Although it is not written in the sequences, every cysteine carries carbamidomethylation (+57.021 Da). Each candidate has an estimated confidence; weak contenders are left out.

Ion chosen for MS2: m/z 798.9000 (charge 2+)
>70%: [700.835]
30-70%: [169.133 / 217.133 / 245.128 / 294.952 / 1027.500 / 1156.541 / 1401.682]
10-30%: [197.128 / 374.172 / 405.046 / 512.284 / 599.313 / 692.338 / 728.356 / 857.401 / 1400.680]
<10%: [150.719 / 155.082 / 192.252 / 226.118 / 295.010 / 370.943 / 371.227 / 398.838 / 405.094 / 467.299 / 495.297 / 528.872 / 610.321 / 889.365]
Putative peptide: PVPFEGLEESPNGPK, probability 99%
Share of listed intensity explained: 79% | Cleavages seen: 7 of 14 | Neutral mass: 1595.785 Da
Ion assignments: int(GP) at 155.08; a2 at 169.13; b2 at 197.13; int(PF-CO) at 217.13; int(PF) at 245.13; int(PFE) at 374.17; y5 at 512.28; y6 at 599.31; y13-NH3++ at 692.34; y13++ at 700.84; y7 at 728.36; y8 at 857.40; y10 at 1027.50; y11 at 1156.54; y13 at 1400.68; y13 isotope at 1401.68

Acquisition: Species of origin: Homo sapiens. MS/MS fragmentation: HCD.